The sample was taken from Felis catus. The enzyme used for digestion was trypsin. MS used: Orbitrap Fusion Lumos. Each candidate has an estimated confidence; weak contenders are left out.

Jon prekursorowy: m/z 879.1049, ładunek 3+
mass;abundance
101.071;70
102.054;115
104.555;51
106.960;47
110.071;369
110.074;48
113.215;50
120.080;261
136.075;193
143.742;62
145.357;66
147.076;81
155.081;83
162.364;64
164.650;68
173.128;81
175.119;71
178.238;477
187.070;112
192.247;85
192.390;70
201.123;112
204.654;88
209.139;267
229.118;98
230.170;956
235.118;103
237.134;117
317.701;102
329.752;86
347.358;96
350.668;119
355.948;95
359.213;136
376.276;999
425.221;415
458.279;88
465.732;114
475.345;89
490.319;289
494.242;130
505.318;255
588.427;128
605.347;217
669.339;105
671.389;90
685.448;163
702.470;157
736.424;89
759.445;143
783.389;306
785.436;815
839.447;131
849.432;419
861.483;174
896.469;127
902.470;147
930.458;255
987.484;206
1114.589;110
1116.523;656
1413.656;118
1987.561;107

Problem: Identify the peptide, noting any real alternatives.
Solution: [+229.1629]-EYFGGFGEVESIELPM[+15.9949]DNK[+229.1629]
Match probability: 99%

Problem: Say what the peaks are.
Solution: y1+ +K[+229.1629] = 376.276, y2+ +N = 490.319, y3+ +D = 605.347, y5+ +PM[+15.9949] = 849.432, y5++ = 425.221, b1+ +[+229.1629]-E = 359.213, b3+ +YF = 669.339, b5+ +GG = 783.389, b6+ +F = 930.458, b7+ +G = 987.484, b8+ +E = 1116.523, y5-CH4SO+ = 785.436, b11-H2O+ = 1413.656, Imm-E = 102.054, Imm-F = 120.080, Imm-Y = 136.075, cleaved tag = 230.170

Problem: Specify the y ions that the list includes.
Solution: y1, y2, y3 and y5.

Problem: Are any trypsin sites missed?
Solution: No missed cleavages.